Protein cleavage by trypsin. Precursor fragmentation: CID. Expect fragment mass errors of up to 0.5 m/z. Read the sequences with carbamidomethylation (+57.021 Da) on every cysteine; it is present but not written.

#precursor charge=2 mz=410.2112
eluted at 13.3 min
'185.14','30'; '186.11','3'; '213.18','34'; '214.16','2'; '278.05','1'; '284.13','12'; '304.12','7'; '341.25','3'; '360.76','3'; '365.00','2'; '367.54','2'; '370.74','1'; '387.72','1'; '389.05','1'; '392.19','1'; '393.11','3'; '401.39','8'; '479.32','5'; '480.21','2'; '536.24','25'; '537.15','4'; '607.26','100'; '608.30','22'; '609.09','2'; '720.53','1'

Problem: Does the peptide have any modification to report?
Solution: No modifications to list.

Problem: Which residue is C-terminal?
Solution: R, that is, arginine.

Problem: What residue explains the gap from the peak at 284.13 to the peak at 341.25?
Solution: It works out to 57.12, which fits glycine (G) (residue mass 57.02).

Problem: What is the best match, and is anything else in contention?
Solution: VLAGGSCR (secure)

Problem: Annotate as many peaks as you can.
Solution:
m/z 185.14: a2
m/z 213.18: b2
m/z 284.13: b3
m/z 304.12: y6(2+)
m/z 341.25: b4
m/z 360.76: y7(2+)
m/z 401.39: precursor-H2O(2+)
m/z 479.32: y4
m/z 480.21: y4+i
m/z 536.24: y5
m/z 537.15: y5+i
m/z 607.26: y6
m/z 608.30: y6+i